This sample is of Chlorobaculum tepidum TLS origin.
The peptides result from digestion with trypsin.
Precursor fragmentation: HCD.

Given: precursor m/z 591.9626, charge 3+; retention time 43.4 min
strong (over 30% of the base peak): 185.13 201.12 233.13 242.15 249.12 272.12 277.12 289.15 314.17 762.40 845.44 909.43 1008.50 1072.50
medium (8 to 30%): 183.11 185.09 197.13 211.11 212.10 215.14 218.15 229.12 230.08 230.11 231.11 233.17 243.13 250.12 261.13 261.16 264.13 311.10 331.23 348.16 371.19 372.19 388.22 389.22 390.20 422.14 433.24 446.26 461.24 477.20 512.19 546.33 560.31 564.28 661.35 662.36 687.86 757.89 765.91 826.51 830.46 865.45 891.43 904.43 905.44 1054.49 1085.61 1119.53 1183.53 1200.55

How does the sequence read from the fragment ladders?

The neutral mass calculated from the precursor m/z 591.9626 and charge 3+ is 1772.866 Da.

Start at 19.018 (water plus a proton) and follow the y series from the C-terminus:
y2 218.15: +199.13 = a gap, perhaps A + K
y3 331.23: +113.08 = L/I
y4 446.26: +115.03 = D
y5 560.31: +114.05 = N
y6 661.35: +101.04 = T
y7 762.40: +101.05 = T
y8 909.43: +147.03 = M(+15.99)
y9 1072.50: +163.07 = Y
y10 1200.55: +128.05 = Q
Delta mass, final y ion to intact peptide (MH+): 573.32 = an unresolved gap

b series, reading in from the N-terminus, initial value a proton (1.007):
b2 185.13: +184.12 = a gap, perhaps A + L/I
b3 314.17: +129.04 = E
b4 461.24: +147.07 = F
b(n) 865.45: +404.21 = an unresolved gap

Across the two ladders, b 461.24 to the complement of y 1200.55: 113.09 = L/I

These steps get as far as [gap 184.12]EFLQYM[Oxidation]TTNDL[gap 199.13], leaving the gaps open. L is written for L/I.

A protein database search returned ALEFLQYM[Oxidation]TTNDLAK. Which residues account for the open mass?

184.12 = AL (calculated 184.121)
199.13 = AK (calculated 199.132)
Peptide mass: 1772.865 Da (calculated).

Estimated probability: 0.99
Fragment assignments: {"y2": 218.15, "y3": 331.23, "y4": 446.26, "y5": 560.31, "y6": 661.35, "y7": 762.40, "y8": 909.43, "y9": 1072.50, "y10": 1200.55, "b2": 185.13, "b3": 314.17, "b4": 461.24, "b7": 865.45, "y2-NH3": 201.12, "y8-CH4SO": 845.44, "y8-H2O": 891.43, "y9-CH4SO": 1008.50, "y9-H2O": 1054.49, "y10-NH3": 1183.53, "a4": 433.24, "internal-LEF-H2O": 372.19, "internal-FLQ": 389.22, "internal-LEF": 390.20}